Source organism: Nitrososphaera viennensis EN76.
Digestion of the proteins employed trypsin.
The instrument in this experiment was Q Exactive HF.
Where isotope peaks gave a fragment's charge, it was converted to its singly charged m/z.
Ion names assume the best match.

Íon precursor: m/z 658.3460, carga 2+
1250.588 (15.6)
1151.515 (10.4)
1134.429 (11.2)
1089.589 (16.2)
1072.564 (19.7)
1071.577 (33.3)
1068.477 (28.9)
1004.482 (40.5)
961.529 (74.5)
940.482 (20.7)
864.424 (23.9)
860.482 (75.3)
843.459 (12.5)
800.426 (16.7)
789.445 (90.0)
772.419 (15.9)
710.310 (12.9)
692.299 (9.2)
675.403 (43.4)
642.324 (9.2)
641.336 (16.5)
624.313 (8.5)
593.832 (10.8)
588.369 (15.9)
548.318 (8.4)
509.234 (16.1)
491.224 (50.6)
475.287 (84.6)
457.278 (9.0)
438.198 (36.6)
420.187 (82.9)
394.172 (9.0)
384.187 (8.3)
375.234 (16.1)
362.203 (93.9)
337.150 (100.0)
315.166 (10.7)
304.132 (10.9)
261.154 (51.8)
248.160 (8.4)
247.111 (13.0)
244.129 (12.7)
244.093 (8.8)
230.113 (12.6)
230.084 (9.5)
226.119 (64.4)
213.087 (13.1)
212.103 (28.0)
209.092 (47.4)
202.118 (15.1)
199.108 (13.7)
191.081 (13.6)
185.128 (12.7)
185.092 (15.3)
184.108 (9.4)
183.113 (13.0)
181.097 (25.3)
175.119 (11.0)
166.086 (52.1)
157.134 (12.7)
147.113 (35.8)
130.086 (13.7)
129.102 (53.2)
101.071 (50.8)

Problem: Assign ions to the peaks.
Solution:
147.113 → y1
261.154 → y2
362.203 → y3
475.287 → y4
588.369 → y5
675.403 → y6
789.445 → y7
860.482 → y8
961.529 → y9
1089.589 → y10
129.102 → y1-H2O
130.086 → y1-NH3
244.129 → y2-NH3
457.278 → y4-H2O
772.419 → y7-NH3
843.459 → y8-NH3
1071.577 → y10-H2O
1072.564 → y10-NH3
209.092 → b2-H2O
337.150 → b3-H2O
438.198 → b4-H2O
509.234 → b5-H2O
710.310 → b7-H2O
199.108 → a2
202.118 → internal-QT-CO
212.103 → internal-QT-H2O
226.119 → internal-PQ
230.113 → internal-QT
315.166 → internal-NSI
101.071 → Imm-Q

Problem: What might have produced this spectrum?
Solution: EPQTANSILTNK
Assignment confidence: 99%

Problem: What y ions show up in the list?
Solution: y1, y2, y3, y4, y5, y6, y7, y8, y9 and y10.

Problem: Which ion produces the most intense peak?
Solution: The ion b3-H2O gives the peak at m/z 337.150; it corresponds to the first 3 residues (EPQ), charge 1+ after loss of water.